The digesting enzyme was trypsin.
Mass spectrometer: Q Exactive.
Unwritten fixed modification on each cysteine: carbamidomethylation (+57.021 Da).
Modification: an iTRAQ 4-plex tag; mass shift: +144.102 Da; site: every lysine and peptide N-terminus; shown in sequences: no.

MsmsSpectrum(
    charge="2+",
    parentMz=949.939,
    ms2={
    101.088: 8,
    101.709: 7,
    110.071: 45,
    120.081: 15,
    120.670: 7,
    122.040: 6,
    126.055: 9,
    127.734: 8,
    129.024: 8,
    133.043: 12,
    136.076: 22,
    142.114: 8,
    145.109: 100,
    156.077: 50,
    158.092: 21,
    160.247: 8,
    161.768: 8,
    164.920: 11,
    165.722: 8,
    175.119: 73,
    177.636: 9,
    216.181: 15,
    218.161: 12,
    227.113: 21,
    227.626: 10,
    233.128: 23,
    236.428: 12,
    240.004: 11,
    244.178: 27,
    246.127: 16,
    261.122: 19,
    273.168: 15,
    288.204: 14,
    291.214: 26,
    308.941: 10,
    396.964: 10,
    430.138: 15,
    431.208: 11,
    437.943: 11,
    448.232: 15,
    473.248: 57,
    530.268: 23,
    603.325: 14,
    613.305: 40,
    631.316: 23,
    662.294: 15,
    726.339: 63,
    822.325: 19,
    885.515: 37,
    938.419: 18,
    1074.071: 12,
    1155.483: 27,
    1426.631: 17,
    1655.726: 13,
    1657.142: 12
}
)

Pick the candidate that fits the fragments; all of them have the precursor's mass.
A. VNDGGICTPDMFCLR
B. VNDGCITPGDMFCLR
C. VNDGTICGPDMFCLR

Choice C, VNDGTICGPDMFCLR. Number of matched b and y ions: 10 for A, 9 for B and 12 for C.

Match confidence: high, 99%
Marked peaks: 145.11 is intact tag; 175.12 is y1; 726.34 is y5; 473.25 is b3; 613.31 is b5-H2O; 1155.48 is y9; 244.18 is b1; 631.32 is b5; 530.27 is b4; 158.09 is y1-NH3; 938.42 is y7; 1426.63 is y12; 448.23 is y3; 120.08 is F immonium; 216.18 is a1; 430.14 is internal CGPD; 603.33 is a5; 288.20 is y2; 1655.73 is y14; 133.04 is C(cam) immonium; 431.21 is y3-NH3